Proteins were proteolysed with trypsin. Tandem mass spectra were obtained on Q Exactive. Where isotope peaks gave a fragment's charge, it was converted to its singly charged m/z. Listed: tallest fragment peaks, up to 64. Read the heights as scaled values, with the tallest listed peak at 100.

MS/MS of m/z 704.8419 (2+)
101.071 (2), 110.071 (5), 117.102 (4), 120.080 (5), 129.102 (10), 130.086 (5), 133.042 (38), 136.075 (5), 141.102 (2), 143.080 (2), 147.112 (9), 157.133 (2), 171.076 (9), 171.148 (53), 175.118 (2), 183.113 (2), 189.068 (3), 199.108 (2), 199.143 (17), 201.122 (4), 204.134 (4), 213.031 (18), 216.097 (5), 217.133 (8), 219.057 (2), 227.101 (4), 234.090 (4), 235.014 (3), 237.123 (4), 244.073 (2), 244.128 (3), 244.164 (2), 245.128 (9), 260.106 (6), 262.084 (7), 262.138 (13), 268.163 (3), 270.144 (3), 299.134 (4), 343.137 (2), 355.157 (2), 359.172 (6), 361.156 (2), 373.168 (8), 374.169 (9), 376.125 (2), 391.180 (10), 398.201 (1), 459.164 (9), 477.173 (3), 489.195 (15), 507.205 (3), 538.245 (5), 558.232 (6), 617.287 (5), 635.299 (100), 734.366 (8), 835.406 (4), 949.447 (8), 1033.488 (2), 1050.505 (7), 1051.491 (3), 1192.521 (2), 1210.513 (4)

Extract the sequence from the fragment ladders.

Precursor m/z 704.8419 at 2+ works out to 1407.669 Da neutral mass.

y ions: C-terminus first, starting mass water plus a proton (19.018):
y1 147.112: +128.094 = K
y2 262.138: +115.026 = D
y3 391.180: +129.042 = E
y4 538.245: +147.065 = F
y5 635.299: +97.054 = P
y6 734.366: +99.067 = V
y7 835.406: +101.040 = T
y8 949.447: +114.041 = N
y9 1050.505: +101.058 = T
From the last y ion to the intact peptide (MH+): 358.17 = an unassigned stretch

The b series is read from the N-terminus and starts from a proton (1.007):
b2 199.143: +198.136 = perhaps V + V
b3 359.172: +160.029 = C(+57.02)

Putting the steps together: <gap 198.136>C(cam)TNTVPFEDK. This is not a full sequence.

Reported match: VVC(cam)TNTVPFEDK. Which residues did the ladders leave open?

Gap 198.136 -> VV (198.137)
Its calculated mass is 1407.670 Da, and the precursor gives 1407.669.

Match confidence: 99%
Annotation: [(147.112, "y1"), (262.138, "y2"), (391.180, "y3"), (538.245, "y4"), (635.299, "y5"), (734.366, "y6"), (835.406, "y7"), (949.447, "y8"), (1050.505, "y9"), (199.143, "b2"), (359.172, "b3"), (129.102, "y1-H2O"), (130.086, "y1-NH3"), (244.128, "y2-H2O"), (373.168, "y3-H2O"), (617.287, "y5-H2O"), (1033.488, "y9-NH3"), (1192.521, "y10-H2O"), (171.148, "a2"), (183.113, "int. TV-H2O"), (201.122, "int. TV"), (216.097, "int. TN"), (217.133, "int. PF-CO"), (234.090, "int. C(cam)T-CO"), (244.073, "int. C(cam)T-H2O"), (245.128, "int. PF"), (260.106, "int. VC(cam)"), (262.084, "int. C(cam)T"), (374.169, "int. PFE"), (376.125, "int. C(cam)TN"), (477.173, "int. C(cam)TNT"), (489.195, "int. PFED"), (120.080, "imm F"), (133.042, "imm C(cam)")]